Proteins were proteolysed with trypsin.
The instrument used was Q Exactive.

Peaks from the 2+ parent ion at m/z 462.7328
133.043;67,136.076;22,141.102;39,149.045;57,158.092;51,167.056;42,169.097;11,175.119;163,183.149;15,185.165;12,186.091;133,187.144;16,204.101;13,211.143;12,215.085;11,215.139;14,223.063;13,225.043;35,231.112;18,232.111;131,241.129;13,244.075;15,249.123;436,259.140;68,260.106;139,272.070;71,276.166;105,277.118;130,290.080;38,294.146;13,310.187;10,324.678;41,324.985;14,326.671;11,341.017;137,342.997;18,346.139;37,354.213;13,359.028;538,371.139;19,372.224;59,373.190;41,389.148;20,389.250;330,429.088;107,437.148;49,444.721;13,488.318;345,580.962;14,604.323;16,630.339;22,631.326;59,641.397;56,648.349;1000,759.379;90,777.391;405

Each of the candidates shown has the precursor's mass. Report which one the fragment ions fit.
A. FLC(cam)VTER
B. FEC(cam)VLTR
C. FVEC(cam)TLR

The answer is B.

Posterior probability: 99%
Peak annotations: 133.043 is Imm-C(cam), 158.092 is y1-NH3, 175.119 is y1, 187.144 is internal-LT-CO, 215.139 is internal-LT, 232.111 is internal-C(cam)V-CO, 249.123 is a2, 259.140 is y2-NH3, 260.106 is internal-C(cam)V, 272.070 is internal-EC(cam)-H2O, 276.166 is y2, 277.118 is b2, 290.080 is internal-EC(cam), 324.678 is y5^2, 371.139 is internal-EC(cam)V-H2O, 372.224 is y3-NH3, 373.190 is internal-C(cam)VL, 389.148 is internal-EC(cam)V, 389.250 is y3, 437.148 is b3, 488.318 is y4, 630.339 is y5-H2O, 631.326 is y5-NH3, 648.349 is y5, 759.379 is y6-H2O, 777.391 is y6